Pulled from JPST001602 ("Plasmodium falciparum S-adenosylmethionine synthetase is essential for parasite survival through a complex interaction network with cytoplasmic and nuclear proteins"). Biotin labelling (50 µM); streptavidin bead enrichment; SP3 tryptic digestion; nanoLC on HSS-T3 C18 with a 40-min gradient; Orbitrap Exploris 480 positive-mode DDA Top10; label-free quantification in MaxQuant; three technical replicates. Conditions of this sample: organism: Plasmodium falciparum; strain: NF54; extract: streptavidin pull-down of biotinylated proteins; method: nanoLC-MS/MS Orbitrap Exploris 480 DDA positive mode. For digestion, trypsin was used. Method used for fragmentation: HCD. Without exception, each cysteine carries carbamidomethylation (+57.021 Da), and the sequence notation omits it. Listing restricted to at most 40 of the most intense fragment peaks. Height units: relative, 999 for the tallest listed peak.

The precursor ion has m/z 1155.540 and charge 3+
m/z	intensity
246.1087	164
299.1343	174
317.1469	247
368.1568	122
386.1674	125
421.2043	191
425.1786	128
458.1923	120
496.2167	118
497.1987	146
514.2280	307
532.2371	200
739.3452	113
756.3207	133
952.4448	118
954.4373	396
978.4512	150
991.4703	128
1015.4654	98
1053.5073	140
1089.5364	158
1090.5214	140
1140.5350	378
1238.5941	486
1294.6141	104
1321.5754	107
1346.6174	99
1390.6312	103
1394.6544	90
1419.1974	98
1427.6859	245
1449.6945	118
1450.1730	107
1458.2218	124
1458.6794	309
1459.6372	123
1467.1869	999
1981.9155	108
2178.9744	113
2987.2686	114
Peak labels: b3 = 246.1087 | b4-H2O = 299.1343 | b4 = 317.1469 | b5-H2O = 386.1674 | b6-H2O = 514.2280 | b6 = 532.2371 | y7 = 739.3452 | b9-NH3 = 756.3207 | y9 = 954.4373 | y20++ = 991.4703 | y10 = 1053.5073 | y22++ = 1089.5364 | y11 = 1140.5350 | y25++ = 1238.5941 | y26-NH3++ = 1294.6141 | y14 = 1427.6859 | y30-NH3++ = 1458.6794 | y30++ = 1467.1869 | y20 = 1981.9155
Suggested sequence: STGASQPGSSEPSNPVSSGHSVSTVSVSQTSTSSEK
Conf.: probable
Alternative assignments: none in contention
Mods: none
Formula: C138H226N42O62
Matched intensity: 66%
Backbone bonds with an ion: 11 of 35
Neutral mass: 3463.598 Da